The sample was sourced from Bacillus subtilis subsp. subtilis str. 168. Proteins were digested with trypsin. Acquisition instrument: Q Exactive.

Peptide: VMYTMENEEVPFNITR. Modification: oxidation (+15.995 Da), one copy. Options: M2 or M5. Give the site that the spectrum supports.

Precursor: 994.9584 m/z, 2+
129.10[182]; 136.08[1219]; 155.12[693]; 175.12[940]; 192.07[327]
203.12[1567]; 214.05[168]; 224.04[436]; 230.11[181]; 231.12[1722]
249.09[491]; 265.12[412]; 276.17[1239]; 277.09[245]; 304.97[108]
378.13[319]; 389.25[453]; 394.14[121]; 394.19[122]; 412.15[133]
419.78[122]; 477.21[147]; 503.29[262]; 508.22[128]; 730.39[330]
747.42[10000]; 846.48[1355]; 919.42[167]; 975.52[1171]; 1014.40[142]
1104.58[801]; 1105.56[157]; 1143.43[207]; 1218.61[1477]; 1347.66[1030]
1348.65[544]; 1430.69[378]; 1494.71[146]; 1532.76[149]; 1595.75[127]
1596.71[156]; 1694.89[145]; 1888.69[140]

The answer is M5, corresponding to VMYTM[+15.9949]ENEEVPFNITR. Placement on M5 fits b2+ at 231.12, y12+ at 1494.71 and y13+ at 1595.75; placement on M2 does not.

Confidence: 99%
Explained peaks: Imm-Y at 136.08; y1+ at 175.12; a2+ at 203.12; b2+ at 231.12; internal TM[+15.9949] at 249.09; internal YT at 265.12; y2+ at 276.17; internal M[+15.9949]E at 277.09; internal TM[+15.9949]E at 378.13; y3+ at 389.25; b3+ at 394.19; internal YTM[+15.9949] at 412.15; b4-H2O+ at 477.21; y4+ at 503.29; y6-NH3+ at 730.39; y6+ at 747.42; y7+ at 846.48; y8+ at 975.52; b8+ at 1014.40; y9+ at 1104.58; b9+ at 1143.43; y10+ at 1218.61; y11+ at 1347.66; y12-CH4SO+ at 1430.69; y12+ at 1494.71; y13+ at 1595.75